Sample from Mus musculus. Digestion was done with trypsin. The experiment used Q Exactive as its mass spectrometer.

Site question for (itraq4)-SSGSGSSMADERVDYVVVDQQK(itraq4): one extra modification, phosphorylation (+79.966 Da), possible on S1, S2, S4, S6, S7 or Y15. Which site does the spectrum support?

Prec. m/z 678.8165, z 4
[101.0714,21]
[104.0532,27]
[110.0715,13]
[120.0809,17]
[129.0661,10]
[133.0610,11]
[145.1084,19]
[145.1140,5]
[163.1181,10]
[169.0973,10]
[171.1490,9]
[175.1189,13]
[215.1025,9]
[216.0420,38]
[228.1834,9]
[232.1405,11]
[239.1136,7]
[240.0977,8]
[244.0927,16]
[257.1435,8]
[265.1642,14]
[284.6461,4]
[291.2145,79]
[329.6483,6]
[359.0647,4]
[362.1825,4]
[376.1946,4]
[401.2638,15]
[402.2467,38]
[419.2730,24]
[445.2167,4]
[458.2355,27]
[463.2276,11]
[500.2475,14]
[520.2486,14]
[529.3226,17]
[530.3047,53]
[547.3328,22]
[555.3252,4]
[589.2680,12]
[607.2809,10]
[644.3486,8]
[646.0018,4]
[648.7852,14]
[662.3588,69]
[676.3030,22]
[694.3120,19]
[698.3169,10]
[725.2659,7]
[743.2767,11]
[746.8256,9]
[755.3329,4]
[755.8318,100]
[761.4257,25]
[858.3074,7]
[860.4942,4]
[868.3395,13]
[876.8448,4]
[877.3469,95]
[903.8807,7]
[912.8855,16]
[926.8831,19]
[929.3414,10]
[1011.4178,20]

Localized to Y15: (itraq4)-SSGSGSSMADERVDY(ph)VVVDQQK(itraq4). When tested against b7+ at 694.3120, b14++ at 755.8318 and b10+ at 1011.4178, the placement at Y15 holds and the placement at S7 does not. Modification at Y15 explains b7+ at 694.3120, b14++ at 755.8318 and b10+ at 1011.4178; modification at S6 does not. Ion(s) b7+ at 694.3120, b14++ at 755.8318 and b10+ at 1011.4178: match for Y15, no match for S4.

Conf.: firm
Assignments:
* 291.21 = y1+
* 419.27 = y2+
* 547.33 = y3+
* 662.36 = y4+
* 761.43 = y5+
* 860.49 = y6+
* 232.14 = b1+
* 376.19 = b3+
* 463.23 = b4+
* 520.25 = b5+
* 607.28 = b6+
* 694.31 = b7+
* 1011.42 = b10+
* 648.79 = b12++
* 698.32 = b13++
* 755.83 = b14++
* 877.35 = b15++
* 926.88 = b16++
* 401.26 = y2-H2O+
* 402.25 = y2-NH3+
* 529.32 = y3-H2O+
* 530.30 = y3-NH3+
* 644.35 = y4-H2O+
* 445.22 = b4-H2O+
* 589.27 = b6-H2O+
* 676.30 = b7-H2O+
* 746.83 = b14-H2O++
* 868.34 = b15-H2O++
* 215.10 = VD internal
* 244.09 = DQ internal
* 359.06 = DY(ph) internal
* 500.25 = DERV internal
* 101.07 = immonium Q
* 104.05 = immonium M
* 216.04 = immonium Y(ph)
* 145.11 = cleaved tag